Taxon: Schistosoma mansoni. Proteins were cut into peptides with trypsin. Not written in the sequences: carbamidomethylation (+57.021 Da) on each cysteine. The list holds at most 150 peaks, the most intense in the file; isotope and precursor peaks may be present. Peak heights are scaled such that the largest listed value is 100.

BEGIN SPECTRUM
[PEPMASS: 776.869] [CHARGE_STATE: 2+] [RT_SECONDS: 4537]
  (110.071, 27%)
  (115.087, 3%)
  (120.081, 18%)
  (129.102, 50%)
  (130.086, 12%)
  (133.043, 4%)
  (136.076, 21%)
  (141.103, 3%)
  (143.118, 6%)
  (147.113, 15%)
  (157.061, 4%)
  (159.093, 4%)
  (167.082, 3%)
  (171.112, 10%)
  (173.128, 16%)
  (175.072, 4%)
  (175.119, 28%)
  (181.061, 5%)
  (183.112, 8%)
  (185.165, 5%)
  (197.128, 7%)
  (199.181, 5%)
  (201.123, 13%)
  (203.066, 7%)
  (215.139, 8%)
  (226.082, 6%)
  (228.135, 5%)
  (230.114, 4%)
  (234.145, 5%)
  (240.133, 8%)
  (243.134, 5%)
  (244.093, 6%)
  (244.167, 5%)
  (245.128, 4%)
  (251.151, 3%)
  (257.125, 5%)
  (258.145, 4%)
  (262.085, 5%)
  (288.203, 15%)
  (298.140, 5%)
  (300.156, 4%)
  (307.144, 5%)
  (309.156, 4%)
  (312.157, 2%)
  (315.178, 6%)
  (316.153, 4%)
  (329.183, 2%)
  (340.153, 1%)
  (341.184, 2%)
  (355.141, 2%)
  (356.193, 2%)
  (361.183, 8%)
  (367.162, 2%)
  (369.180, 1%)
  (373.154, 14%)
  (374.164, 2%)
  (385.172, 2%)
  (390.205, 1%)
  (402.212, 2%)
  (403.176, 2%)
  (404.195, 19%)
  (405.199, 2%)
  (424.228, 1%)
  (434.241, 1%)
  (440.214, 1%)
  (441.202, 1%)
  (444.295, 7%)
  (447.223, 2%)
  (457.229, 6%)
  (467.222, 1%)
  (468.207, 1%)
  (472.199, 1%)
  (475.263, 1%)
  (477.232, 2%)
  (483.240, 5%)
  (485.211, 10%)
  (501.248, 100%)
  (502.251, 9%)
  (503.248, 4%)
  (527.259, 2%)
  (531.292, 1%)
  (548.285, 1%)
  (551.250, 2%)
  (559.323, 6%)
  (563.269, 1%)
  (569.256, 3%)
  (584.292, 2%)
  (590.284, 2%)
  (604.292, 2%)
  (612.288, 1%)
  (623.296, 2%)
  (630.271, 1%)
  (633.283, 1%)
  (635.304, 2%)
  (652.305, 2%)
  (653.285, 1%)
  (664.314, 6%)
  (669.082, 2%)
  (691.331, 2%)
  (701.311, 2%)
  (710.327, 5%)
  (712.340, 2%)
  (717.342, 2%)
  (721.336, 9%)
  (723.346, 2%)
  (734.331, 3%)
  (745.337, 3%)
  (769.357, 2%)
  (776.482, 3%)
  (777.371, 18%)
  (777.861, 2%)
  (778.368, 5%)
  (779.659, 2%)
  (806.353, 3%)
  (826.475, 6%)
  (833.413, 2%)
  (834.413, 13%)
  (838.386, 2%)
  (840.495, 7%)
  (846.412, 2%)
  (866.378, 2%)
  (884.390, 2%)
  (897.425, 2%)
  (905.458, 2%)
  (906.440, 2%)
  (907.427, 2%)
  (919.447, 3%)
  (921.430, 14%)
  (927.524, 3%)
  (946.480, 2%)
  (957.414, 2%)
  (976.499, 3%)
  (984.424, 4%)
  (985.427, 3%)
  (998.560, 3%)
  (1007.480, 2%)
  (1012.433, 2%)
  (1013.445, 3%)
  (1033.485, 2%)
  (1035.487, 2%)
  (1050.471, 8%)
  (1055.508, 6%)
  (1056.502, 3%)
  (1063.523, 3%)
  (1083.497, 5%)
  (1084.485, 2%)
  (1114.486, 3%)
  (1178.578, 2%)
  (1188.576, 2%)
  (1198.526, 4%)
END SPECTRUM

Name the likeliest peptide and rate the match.
1) SDLSSSAALGYPPCK, 99%

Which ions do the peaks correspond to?
501.248 [y4]; 129.102 [y1-H2O]; 136.076 [Y immonium]; 404.195 [y3]; 147.113 [y1]; 834.413 [y7]; 130.086 [y1-NH3]; 721.336 [y6]; 502.251 [y4 isotope]; 203.066 [b2]; 664.314 [y5]; 307.144 [y2]; 483.240 [y4-H2O]; 298.140 [b3-H2O]; 230.114 [int(SAA)]; 175.072 [a2]; 316.153 [b3]; 133.043 [C(cam) immonium]; 1063.523 [y10]; 976.499 [y9]; 701.311 [b8-H2O]; 385.172 [b4-H2O]; 905.458 [y8]; 403.176 [b4]; 355.141 [int(PPC)]; 405.199 [y3 isotope]; 630.271 [b7-H2O]; 472.199 [b5-H2O]

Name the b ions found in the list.
b2, b3 and b4.

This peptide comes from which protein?
Putative transmembrane 4 superfamily member (G4VFD9), residues 134 to 148.

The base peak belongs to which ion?
m/z 501.248 represents y4, namely the last 4 residues (PPCK), charge 1+.